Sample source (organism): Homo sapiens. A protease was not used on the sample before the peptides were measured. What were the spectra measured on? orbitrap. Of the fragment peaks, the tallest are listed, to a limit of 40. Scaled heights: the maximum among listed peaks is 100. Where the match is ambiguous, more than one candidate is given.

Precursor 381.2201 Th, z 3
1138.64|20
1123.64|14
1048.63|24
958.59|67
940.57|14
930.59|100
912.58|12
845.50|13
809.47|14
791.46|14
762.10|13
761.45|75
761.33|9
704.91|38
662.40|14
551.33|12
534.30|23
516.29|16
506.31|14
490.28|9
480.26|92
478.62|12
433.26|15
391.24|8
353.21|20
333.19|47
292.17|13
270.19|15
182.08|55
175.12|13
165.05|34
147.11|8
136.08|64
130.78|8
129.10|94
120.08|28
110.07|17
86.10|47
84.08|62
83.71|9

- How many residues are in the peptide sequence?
  Length: 9 residues.

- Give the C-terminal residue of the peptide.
  Arginine (R)

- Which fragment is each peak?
  y1 = 175.12, y3 = 333.19, y4 = 480.26, b2 = 270.19, b3 = 433.26, b4 = 534.30, b5 = 662.40, b6 = 809.47, b4-H2O = 516.29, b6-H2O = 791.46, a4 = 506.31, immonium K-NH3 = 84.08, immonium L/I = 86.10, immonium F = 120.08, immonium Y = 136.08

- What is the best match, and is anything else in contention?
  RLYTKFSAR [firm, 99%]

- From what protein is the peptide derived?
  2-hydroxyacyl-CoA lyase 1 (HACL1, Q9UJ83), residues 132 to 140.

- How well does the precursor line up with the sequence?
  The error is -1.7 ppm relative to the theoretical m/z of 381.2207.

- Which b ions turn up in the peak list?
  b2, b3, b4, b5 and b6.